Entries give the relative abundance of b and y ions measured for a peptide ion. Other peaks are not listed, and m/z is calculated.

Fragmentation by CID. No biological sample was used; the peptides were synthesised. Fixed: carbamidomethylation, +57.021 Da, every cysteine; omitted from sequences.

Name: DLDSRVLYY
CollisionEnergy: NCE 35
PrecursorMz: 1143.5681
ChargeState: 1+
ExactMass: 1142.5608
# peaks
344.1452|0.2 (b3) / 345.1445|0.3 (y2) / 431.1772|0.2 (b4)
458.2286|0.2 (y3) / 557.2970|0.4 (y4) / 587.2784|2.8 (b5)
686.3468|0.9 (b6) / 713.3981|1.1 (y5) / 799.4308|2.7 (b7)
800.4301|100.0 (y6) / 915.4570|2.4 (y7) / 962.4942|17.1 (b8)
1028.5411|25.9 (y8)
END

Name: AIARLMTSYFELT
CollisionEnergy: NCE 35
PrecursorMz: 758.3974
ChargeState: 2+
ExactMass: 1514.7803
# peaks
233.1496|2.3 (y2) / 256.1656|0.9 (b3) / 362.1922|1.5 (y3)
379.2231|0.9 (b7^2+) / 412.2667|2.2 (b4) / 422.7391|0.6 (b8^2+)
504.2708|2.5 (b9^2+) / 509.2606|7.4 (y4) / 525.3508|8.2 (b5)
577.8050|3.4 (b10^2+) / 630.8183|2.9 (y10^2+) / 642.3263|85.1 (b11^2+)
656.3912|14.1 (b6) / 666.3369|7.3 (y11^2+) / 672.3239|8.2 (y5)
698.8683|100.0 (b12^2+) / 844.4709|11.3 (b8) / 860.4036|6.6 (y7)
991.4441|9.9 (y8) / 1007.5342|17.1 (b9) / 1104.5282|2.6 (y9)
1154.6027|14.9 (b10) / 1260.6293|1.1 (y10) / 1283.6453|21.5 (b11)
1331.6664|0.9 (y11) / 1396.7294|0.7 (b12) / 1444.7505|0.2 (y12)
END

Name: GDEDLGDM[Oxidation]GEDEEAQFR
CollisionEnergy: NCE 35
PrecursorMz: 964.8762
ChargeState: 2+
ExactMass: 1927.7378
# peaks
302.0983|0.4 (b3) / 322.1874|16.8 (y2) / 417.1252|5.1 (b4)
450.2459|23.5 (y3) / 512.2225|5.9 (y8^2+) / 521.2831|37.6 (y4)
530.2093|17.9 (b5) / 540.7333|0.5 (y9^2+) / 587.2308|5.6 (b6)
614.2510|0.9 (y10^2+) / 650.3256|33.7 (y5) / 671.7644|1.1 (y11^2+)
700.2751|8.7 (y12^2+) / 702.2577|14.4 (b7) / 756.8172|52.2 (y13^2+)
779.3682|27.1 (y6) / 814.3307|22.6 (y14^2+) / 849.2931|20.4 (b8)
878.8520|8.8 (y15^2+) / 894.3952|47.4 (y7) / 906.3146|4.8 (b9)
936.3654|2.2 (y16^2+) / 1023.4378|10.8 (y8) / 1035.3572|13.7 (b10)
1080.4592|71.0 (y9) / 1150.3840|14.2 (b11) / 1227.4946|43.0 (y10)
1279.4266|13.1 (b12) / 1342.5216|26.1 (y11) / 1399.5431|100.0 (y12)
1408.4692|17.8 (b13) / 1479.5063|13.6 (b14) / 1512.6271|6.4 (y13)
1607.5649|15.1 (b15) / 1627.6541|1.3 (y14) / 1754.6334|9.9 (b16)
1756.6967|0.7 (y15)
END

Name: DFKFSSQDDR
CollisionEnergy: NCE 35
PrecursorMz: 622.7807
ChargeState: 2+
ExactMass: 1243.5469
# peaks
175.1190|1.2 (y1) / 263.1026|0.5 (b2) / 290.1459|29.0 (y2)
310.6353|0.2 (y5^2+) / 313.1526|0.1 (b5^2+) / 354.1514|0.2 (y6^2+)
356.6687|0.7 (b6^2+) / 391.1976|4.2 (b3) / 405.1729|2.3 (y3)
478.2114|0.5 (b8^2+) / 491.7331|47.0 (y8^2+) / 533.2314|2.7 (y4)
535.7249|0.3 (b9^2+) / 538.2660|22.4 (b4) / 565.2673|100.0 (y9^2+)
625.2980|0.4 (b5) / 707.2955|46.7 (y6) / 712.3301|3.7 (b6)
840.3887|5.4 (b7) / 854.3639|76.4 (y7) / 955.4156|33.5 (b8)
982.4589|4.1 (y8) / 1070.4425|6.2 (b9)
END